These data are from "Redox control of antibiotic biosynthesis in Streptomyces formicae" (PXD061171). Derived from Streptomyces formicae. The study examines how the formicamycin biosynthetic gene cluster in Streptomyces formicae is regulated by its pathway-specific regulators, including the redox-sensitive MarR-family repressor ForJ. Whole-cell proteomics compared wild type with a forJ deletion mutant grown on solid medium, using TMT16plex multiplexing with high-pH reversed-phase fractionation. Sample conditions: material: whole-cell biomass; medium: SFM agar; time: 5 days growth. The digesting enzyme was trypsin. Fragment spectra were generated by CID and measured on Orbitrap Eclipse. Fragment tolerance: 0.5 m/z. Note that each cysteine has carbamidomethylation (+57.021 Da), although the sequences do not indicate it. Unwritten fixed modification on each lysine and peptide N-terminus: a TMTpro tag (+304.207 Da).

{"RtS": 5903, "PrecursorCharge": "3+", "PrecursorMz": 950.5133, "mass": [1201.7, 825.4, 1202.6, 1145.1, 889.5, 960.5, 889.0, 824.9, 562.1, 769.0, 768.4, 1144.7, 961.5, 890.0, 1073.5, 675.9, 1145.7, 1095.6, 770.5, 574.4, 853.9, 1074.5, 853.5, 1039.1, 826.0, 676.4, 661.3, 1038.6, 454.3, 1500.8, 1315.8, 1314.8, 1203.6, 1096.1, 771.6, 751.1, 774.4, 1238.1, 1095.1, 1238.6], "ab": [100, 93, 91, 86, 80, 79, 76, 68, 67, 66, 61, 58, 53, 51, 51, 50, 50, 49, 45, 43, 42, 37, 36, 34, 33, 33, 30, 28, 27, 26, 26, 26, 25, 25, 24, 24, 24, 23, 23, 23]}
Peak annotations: y12 1201.7, b13^2 825.4, y12 iso1 1202.6, b20^2 1145.1, y9 960.5, b15^2 889.0, y5 562.1, b12^2 768.4, y9 iso1 961.5, y10 1073.5, b10^2 675.9, b5 770.5, b3 574.4, b14^2 853.9, y10 iso1 1074.5, y6 661.3, b18^2 1038.6, b6^2 454.3, y13 iso1 1315.8, y13 1314.8, b5 iso1 771.6, y7 774.4, b21^2 1238.1, b19^2 1095.1
Best match: LGVPVHVDNDANLGALGELVWGSGR [very strong, 99%]
Mods: only the fixed ones; Elemental formula: C120[13C]7H202N34[15N]2O38; Calculated monoisotopic mass: 2848.5156 Da; Matched intensity: 64%; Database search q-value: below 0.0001; From protein: N-acetylmannosamine kinase (KY5_6182, A0A291QHB2); Location: 181-205; Organism: Streptomyces formicae